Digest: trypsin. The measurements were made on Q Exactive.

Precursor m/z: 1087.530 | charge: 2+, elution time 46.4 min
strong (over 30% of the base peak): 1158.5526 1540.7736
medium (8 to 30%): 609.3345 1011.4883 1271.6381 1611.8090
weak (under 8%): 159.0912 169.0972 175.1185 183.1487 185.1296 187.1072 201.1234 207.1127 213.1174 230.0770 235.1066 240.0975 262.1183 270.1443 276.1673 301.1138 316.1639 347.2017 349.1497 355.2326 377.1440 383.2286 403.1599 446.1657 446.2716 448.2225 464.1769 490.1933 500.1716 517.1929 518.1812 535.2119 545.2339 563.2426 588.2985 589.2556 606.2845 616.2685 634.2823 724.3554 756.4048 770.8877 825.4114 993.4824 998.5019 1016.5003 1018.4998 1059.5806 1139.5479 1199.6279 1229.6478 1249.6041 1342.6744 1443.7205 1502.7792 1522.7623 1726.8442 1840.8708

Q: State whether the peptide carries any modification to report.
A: Modifications to report: none.

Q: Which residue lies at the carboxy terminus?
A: R = arginine.

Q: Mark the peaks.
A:
imm W	159.0912
b2-H2O+	169.0972
y1+	175.1185
int(AI)	185.1296
b2+	187.1072
int(SF-CO)	207.1127
int(ND)	230.0770
int(SF)	235.1066
int(FN)	262.1183
int(APT)	270.1443
y2+	276.1673
int(NDA)	301.1138
b3-H2O+	316.1639
y3+	347.2017
int(SFN)	349.1497
int(FND)	377.1440
int(PTAI)	383.2286
int(WTD)	403.1599
y4+	446.2716
b4+	448.2225
int(SFND)	464.1769
b5-H2O+	545.2339
b5+	563.2426
a6+	606.2845
y5+	609.3345
b6-H2O+	616.2685
b6+	634.2823
y6+	724.3554
y13++	770.8877
y7+	825.4114
y8-H2O+	993.4824
b10-H2O+	998.5019
y8+	1011.4883
b10+	1016.5003
y9+	1158.5526
y10+	1271.6381
y11+	1342.6744
y12+	1443.7205
y13-H2O+	1522.7623
y13+	1540.7736
y14+	1611.8090
y15+	1726.8442
y16+	1840.8708

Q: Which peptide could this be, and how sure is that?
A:
1. VSFNDAPTAIFWTDYVATR: very high, 99%

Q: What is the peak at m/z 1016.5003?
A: m/z: 1016.5003 | Ion: b10+ | Description: the first 10 residues (VSFNDAPTAI), charge 1+

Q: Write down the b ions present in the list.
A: b2, b4, b5, b6 and b10.

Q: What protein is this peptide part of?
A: Mitogen-activated protein kinase 8 (MPK8, Q9LM33), residues 254 to 272; number of other genes with the same peptide: 5.

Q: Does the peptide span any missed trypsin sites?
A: The peptide contains none.